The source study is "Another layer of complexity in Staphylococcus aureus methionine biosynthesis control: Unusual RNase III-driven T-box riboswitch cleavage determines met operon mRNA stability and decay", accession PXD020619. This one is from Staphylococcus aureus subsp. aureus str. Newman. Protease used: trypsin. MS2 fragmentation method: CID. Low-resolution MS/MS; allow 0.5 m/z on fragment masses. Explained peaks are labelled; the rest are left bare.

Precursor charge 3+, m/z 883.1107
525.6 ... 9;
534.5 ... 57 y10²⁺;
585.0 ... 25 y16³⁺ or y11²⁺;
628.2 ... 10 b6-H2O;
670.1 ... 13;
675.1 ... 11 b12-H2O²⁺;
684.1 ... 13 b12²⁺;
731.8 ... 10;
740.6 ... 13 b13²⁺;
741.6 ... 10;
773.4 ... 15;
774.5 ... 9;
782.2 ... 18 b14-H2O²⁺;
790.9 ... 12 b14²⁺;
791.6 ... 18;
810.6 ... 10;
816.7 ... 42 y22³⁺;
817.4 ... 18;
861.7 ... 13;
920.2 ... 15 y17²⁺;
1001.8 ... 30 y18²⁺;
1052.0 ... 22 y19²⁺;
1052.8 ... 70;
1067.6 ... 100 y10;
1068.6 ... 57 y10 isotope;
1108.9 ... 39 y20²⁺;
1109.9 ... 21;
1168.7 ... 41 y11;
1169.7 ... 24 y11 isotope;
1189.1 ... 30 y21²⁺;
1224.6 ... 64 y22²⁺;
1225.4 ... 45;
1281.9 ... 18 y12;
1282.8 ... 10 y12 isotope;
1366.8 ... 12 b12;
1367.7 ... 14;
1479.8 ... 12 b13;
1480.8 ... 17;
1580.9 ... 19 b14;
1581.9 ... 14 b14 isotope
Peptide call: SIAC(+57.02)LTYSGHYIITPDNGSLSHIK (confidence 0.90)
Chemical formula: C117H183N31O37S | Monoisotopic mass: 2646.3112 Da | Mass error: -0.3 ppm | Matched intensity: 71% | Cleavages seen: 9 of 23 | Source protein: Uncharacterized protein (NWMN_2584, A0A0H3KAS3) | Position in protein: 80-103 | Organism: Staphylococcus aureus | Observed mass: 2646.310 Da